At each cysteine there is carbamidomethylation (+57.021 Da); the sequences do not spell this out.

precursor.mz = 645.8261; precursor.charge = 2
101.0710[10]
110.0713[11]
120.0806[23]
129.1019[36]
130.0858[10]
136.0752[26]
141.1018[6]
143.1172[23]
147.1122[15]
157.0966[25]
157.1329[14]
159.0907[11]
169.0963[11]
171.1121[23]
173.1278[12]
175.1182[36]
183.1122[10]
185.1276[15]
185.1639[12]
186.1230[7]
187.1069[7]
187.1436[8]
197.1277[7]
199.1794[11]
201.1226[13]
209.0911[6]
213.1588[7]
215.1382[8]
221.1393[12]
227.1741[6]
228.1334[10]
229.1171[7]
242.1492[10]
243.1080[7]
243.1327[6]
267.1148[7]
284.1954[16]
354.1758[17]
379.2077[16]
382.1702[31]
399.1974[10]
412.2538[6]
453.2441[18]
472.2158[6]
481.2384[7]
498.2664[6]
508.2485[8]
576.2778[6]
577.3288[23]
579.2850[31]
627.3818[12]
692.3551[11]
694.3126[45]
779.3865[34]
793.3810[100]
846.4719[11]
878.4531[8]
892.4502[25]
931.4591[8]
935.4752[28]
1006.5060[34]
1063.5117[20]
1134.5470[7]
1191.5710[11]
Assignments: no assignments
Top hit: unassigned
Precursor neutral mass: 1289.638 Da

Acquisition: Conditions of this sample: organism: Homo sapiens; material: ancient dental calculus; protein fraction: insoluble (GuHCl). The proteins were cleaved with trypsin.